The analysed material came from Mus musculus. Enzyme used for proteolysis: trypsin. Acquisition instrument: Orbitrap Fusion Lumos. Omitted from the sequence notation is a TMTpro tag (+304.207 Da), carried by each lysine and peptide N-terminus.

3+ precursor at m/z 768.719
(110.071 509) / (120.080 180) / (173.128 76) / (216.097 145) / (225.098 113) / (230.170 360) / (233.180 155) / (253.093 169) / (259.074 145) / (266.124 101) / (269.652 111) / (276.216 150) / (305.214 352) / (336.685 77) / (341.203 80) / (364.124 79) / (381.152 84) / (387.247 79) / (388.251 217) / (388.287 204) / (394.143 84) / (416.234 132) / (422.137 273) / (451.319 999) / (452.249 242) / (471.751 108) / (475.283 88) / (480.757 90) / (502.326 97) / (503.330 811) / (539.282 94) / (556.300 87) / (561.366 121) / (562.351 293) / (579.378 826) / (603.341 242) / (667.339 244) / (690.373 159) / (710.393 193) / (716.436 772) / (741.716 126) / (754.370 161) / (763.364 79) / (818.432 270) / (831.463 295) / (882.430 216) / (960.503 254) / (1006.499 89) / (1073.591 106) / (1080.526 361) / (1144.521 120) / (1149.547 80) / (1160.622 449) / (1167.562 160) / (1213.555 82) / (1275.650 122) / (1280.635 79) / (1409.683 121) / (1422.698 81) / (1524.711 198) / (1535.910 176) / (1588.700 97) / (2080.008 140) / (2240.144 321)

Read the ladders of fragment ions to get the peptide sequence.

Given a precursor m/z of 768.719 and a charge of 3+, the neutral mass equals 2303.135 Da.

y series, C-terminal end first, starting from the mass of water plus a proton (19.018):
y1 451.319: +432.301 = K(+304.21)
y2 579.378: +128.059 = Q
y3 716.436: +137.058 = H
y4 831.463: +115.027 = D
y5 960.503: +129.040 = E
y6 1073.591: +113.088 = L/I
y7 1160.622: +87.031 = S
y8 1275.650: +115.028 = D
Taking the last y ion from MH+ leaves 1028.49 = an open gap

b series (read from the N-terminus; start 1.007, a proton):
b1 452.249: +451.242 = M(+15.99) with the terminal +304.21
b2 539.282: +87.033 = S
b3 667.339: +128.057 = Q
b4 754.370: +87.031 = S
b5 882.430: +128.060 = Q
b7 1144.521: +262.091 = a gap that could be D + F, or M + M
b ion 1588.700: +444.179 = an open gap
Subtracting water and the last b ion from MH+: 697.43 = an open gap

Across the two ladders, b 882.430 to the complement of y 1275.650: 147.07 = F

The matching peptide is M[Oxidation]SQSQFDSLEDHQK; 2303.135 Da is its calculated mass. The mass differences alone cannot distinguish L from I.

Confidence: high
Ion assignments: 451.319: y1, 579.378: y2, 716.436: y3, 831.463: y4, 416.234: y4++, 960.503: y5, 480.757: y5++, 1073.591: y6, 1160.622: y7, 1275.650: y8, 452.249: b1, 539.282: b2, 667.339: b3, 754.370: b4, 882.430: b5, 1144.521: b7, 1588.700: b11, 561.366: y2-H2O, 562.351: y2-NH3, 471.751: y5-H2O++, 475.283: b2-CH4SO, 603.341: b3-CH4SO, 690.373: b4-CH4SO, 818.432: b5-CH4SO, 1080.526: b7-CH4SO, 1167.562: b8-CH4SO, 1213.555: b8-H2O, 1280.635: b9-CH4SO, 1409.683: b10-CH4SO, 1524.711: b11-CH4SO, 216.097: internal SQ, 225.098: internal DH-CO, 253.093: internal DH, 266.124: internal HQ, 381.152: internal DHQ, 110.071: immonium H, 120.080: immonium F, 305.214: intact tag